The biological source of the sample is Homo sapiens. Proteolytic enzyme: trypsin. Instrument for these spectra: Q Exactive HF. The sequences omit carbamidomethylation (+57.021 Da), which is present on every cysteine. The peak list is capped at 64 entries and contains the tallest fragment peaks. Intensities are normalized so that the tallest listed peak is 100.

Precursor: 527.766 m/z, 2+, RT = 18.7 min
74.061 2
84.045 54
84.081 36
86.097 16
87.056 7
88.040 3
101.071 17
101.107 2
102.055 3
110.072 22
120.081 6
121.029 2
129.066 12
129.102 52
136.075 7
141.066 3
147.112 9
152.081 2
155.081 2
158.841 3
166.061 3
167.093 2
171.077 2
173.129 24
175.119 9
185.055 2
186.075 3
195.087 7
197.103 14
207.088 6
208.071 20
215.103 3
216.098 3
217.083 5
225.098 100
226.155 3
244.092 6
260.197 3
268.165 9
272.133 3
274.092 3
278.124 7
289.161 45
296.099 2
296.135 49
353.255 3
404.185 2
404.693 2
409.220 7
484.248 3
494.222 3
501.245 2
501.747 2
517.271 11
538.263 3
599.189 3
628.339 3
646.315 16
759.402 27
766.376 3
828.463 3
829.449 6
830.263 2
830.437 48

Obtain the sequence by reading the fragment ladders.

The uncharged mass of the precursor at m/z 527.766 (2+) is 1053.517 Da.

y ladder, starting at 19.018 for water plus a proton, read from the C-terminus:
y1 175.119: +156.101 = R
y2 289.161: +114.042 = N
y3 404.185: +115.024 = maybe D
y4 517.271: +113.086 = L/I
y5 646.315: +129.044 = maybe E
y6 759.402: +113.087 = L/I
y7 830.437: +71.035 = A
Going from the last y ion to the whole peptide (MH+): 224.09 = a gap (could be H + S, in either order)

Here is the b series, read from the N-terminus and starting from a proton (1.007):
b2 225.098: +224.091 = a gap (could be H + S, in either order)
b3 296.135: +71.037 = A
b4 409.220: +113.085 = L/I
b5 538.263: +129.043 = maybe E
b7 766.376: +228.113 = a gap (could be D + L/I, or E + V, or M + P, in either order)
Remainder from the last b ion to MH+ minus water: 270.14 = a gap (could be N + R, in either order)

Combined: (224.091 Da)AL(129.043 Da)L(115.024 Da)NR. These steps give only the mass of each gap. Read L as L or I.

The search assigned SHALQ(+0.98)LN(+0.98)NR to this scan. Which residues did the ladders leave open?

Gap 224.091 -> SH (224.091)
Gap 129.043 -> Q(+0.98) (129.043)
Gap 115.024 -> N(+0.98) (115.027)
Its calculated mass is 1053.520 Da, and the precursor gives 1053.517.

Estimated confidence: 0.99
Identified fragments:
- y1, 175.119
- y2, 289.161
- y3, 404.185
- y4, 517.271
- y5, 646.315
- y6, 759.402
- y7, 830.437
- y8++, 484.248
- b2, 225.098
- b3, 296.135
- b4, 409.220
- b5, 538.263
- b7, 766.376
- y2-NH3, 272.133
- b2-H2O, 207.088
- b3-H2O, 278.124
- a2, 197.103
- immonium L/I, 86.097
- immonium N, 87.056
- immonium H, 110.072